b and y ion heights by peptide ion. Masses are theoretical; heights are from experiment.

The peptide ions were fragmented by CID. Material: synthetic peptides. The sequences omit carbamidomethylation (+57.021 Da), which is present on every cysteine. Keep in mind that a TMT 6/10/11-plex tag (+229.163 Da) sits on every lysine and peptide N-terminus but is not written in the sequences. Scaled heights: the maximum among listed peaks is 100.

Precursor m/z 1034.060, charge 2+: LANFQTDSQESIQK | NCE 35
'343.254': 15 (b1)
'376.276': 38 (y1)
'414.291': 12 (b2)
'504.334': 38 (y2)
'524.795': 2 (y7++)
'528.334': 37 (b3)
'617.418': 8 (y3)
'632.833': 9 (y9++)
'675.403': 13 (b4)
'704.450': 31 (y4)
'770.396': 5 (y11++)
'803.461': 40 (b5)
'827.418': 9 (y12++)
'833.493': 26 (y5)
'862.936': 2 (y13++)
'904.509': 12 (b6)
'961.552': 19 (y6)
'1019.536': 100 (b7)
'1048.584': 93 (y7)
'1106.568': 7 (b8)
'1163.611': 19 (y8)
'1234.627': 6 (b9)
'1264.658': 61 (y9)
'1363.669': 33 (b10)
'1392.717': 16 (y10)
'1450.701': 13 (b11)
'1539.785': 14 (y11)
'1563.785': 15 (b12)
'1653.828': 11 (y12)
'1691.844': 21 (b13)
'1724.865': 16 (y13)

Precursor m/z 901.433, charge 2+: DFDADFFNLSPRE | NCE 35
'345.197': 13 (b1)
'358.190': 6 (y6++)
'401.214': 7 (y3)
'431.725': 1 (y7++)
'488.246': 7 (y4)
'492.266': 5 (b2)
'562.772': 2 (y9++)
'598.291': 2 (y10++)
'601.330': 7 (y5)
'607.292': 72 (b3)
'655.804': 4 (y11++)
'678.330': 12 (b4)
'715.373': 14 (y6)
'729.338': 9 (y12++)
'793.357': 90 (b5)
'827.907': 100 (b12++)
'862.442': 18 (y7)
'940.425': 12 (b6)
'1009.510': 78 (y8)
'1087.493': 9 (b7)
'1124.537': 9 (y9)
'1195.574': 50 (y10)
'1201.536': 13 (b8)
'1310.601': 7 (y11)
'1314.620': 10 (b9)
'1401.652': 6 (b10)
'1457.670': 11 (y12)
'1498.705': 1 (b11)

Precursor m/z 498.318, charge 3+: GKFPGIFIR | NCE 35
'175.119': 12 (y1)
'322.728': 6 (b2++)
'396.263': 18 (b3++)
'435.271': 2 (y3)
'473.300': 9 (b5++)
'529.842': 49 (b6++)
'548.355': 1 (y4)
'603.882': 100 (y8++)
'605.377': 4 (y5)
'659.918': 35 (b8++)
'702.430': 10 (y6)
'849.498': 2 (y7)

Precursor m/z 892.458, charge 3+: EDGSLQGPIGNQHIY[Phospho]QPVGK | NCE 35
'359.213': 3 (b1)
'376.276': 10 (y1)
'433.297': 10 (y2)
'474.240': 13 (b2)
'532.366': 2 (y3)
'618.293': 3 (b4)
'625.828': 6 (y8++)
'629.418': 26 (y4)
'689.858': 3 (y9++)
'731.377': 5 (b5)
'746.879': 2 (y10++)
'757.477': 10 (y5)
'775.390': 12 (y11++)
'781.892': 17 (b13++)
'831.932': 3 (y12++)
'838.434': 35 (b14++)
'859.436': 100 (b6)
'880.458': 29 (y13++)
'908.969': 4 (y14++)
'916.457': 7 (b7)
'959.949': 10 (b15++)
'1000.507': 18 (y6)
'1013.510': 1 (b8)
'1023.978': 21 (b16++)
'1029.540': 2 (y16++)
'1101.567': 11 (y18++)
'1113.591': 11 (y7)
'1122.038': 4 (b18++)
'1126.594': 10 (b9)
'1150.549': 3 (b19++)
'1159.081': 3 (y19++)
'1183.616': 3 (b10)
'1250.650': 4 (y8)
'1297.659': 4 (b11)
'1425.717': 6 (b12)

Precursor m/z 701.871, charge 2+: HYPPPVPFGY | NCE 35
'367.229': 3 (b1)
'386.171': 3 (y3)
'460.763': 7 (b6++)
'483.224': 61 (y4)
'509.290': 3 (b7++)
'530.292': 26 (b2)
'582.824': 10 (b8++)
'611.335': 23 (b9++)
'627.345': 3 (b3)
'679.345': 4 (y6)
'776.398': 3 (y7)
'873.451': 19 (y8)
'920.519': 100 (b6)
'1036.514': 2 (y9)

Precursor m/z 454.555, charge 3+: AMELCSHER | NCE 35
'175.119': 19 (y1)
'221.114': 9 (y3++)
'264.630': 11 (y4++)
'301.207': 5 (b1)
'304.162': 21 (y2)
'344.645': 30 (y5++)
'401.187': 38 (y6++)
'432.248': 42 (b2)
'441.220': 52 (y3)
'465.709': 5 (y7++)
'528.253': 84 (y4)
'529.752': 33 (b7++)
'531.229': 5 (y8++)
'561.290': 100 (b3)
'594.273': 25 (b8++)
'674.374': 50 (b4)
'688.283': 40 (y5)
'801.367': 4 (y6)
'834.405': 6 (b5)
'921.437': 3 (b6)
'930.410': 1 (y7)

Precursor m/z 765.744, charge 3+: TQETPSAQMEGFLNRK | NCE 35
'331.218': 11 (b1)
'376.276': 23 (y1)
'380.256': 2 (y4++)
'459.276': 15 (b2)
'482.301': 100 (y6++)
'532.377': 2 (y2)
'546.822': 5 (y7++)
'588.319': 46 (b3)
'612.342': 13 (y8++)
'646.420': 10 (y3)
'676.371': 8 (y9++)
'689.367': 67 (b4)
'711.890': 8 (y10++)
'759.504': 3 (y4)
'803.932': 80 (y12++)
'854.456': 75 (y13++)
'873.452': 11 (b6)
'906.572': 5 (y5)
'918.977': 13 (y14++)
'944.489': 18 (b7)
'960.478': 13 (b15++)
'963.594': 25 (y6)
'983.007': 36 (y15++)
'1072.547': 34 (b8)
'1092.636': 11 (y7)
'1203.588': 7 (b9)
'1223.677': 8 (y8)
'1332.630': 21 (b10)
'1351.735': 5 (y9)
'1389.652': 3 (b11)
'1422.772': 2 (y10)
'1509.805': 2 (y11)
'1536.720': 2 (b12)
'1606.857': 8 (y12)

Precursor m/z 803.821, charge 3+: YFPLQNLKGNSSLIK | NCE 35
'301.726': 1 (y3++)
'345.242': 1 (y4++)
'376.276': 22 (y1)
'393.234': 15 (b1)
'445.779': 2 (y6++)
'474.290': 13 (y7++)
'489.360': 8 (y2)
'540.302': 34 (b2)
'602.444': 4 (y3)
'652.919': 10 (y8++)
'689.476': 11 (y4)
'709.461': 10 (y9++)
'731.945': 18 (b8++)
'750.439': 24 (b4)
'760.456': 11 (b9++)
'766.482': 9 (y10++)
'776.508': 41 (y5)
'817.477': 1 (b10++)
'830.512': 8 (y11++)
'860.993': 6 (b11++)
'878.497': 4 (b5)
'887.054': 2 (y12++)
'890.551': 6 (y6)
'904.509': 7 (b12++)
'935.580': 100 (y13++)
'947.572': 21 (y7)
'961.051': 9 (b13++)
'992.540': 5 (b6)
'1009.114': 21 (y14++)
'1017.593': 18 (b14++)
'1105.624': 5 (b7)
'1304.830': 2 (y8)
'1462.882': 2 (b8)

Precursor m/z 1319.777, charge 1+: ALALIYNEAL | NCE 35
'414.291': 10 (b2)
'485.328': 26 (b3)
'598.413': 56 (b4)
'711.497': 75 (b5)
'874.560': 42 (b6)
'988.603': 33 (b7)
'1117.646': 100 (b8)
'1188.683': 93 (b9)

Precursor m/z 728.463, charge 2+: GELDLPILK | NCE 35
'287.192': 2 (b1)
'376.276': 15 (y1)
'416.234': 12 (b2)
'489.360': 13 (y2)
'529.318': 7 (b3)
'602.444': 2 (y3)
'644.345': 100 (b4)
'699.497': 49 (y4)
'757.429': 30 (b5)
'812.581': 61 (y5)
'854.482': 3 (b6)
'927.608': 9 (y6)
'967.566': 10 (b7)
'1040.692': 7 (y7)
'1080.650': 9 (b8)
'1169.734': 1 (y8)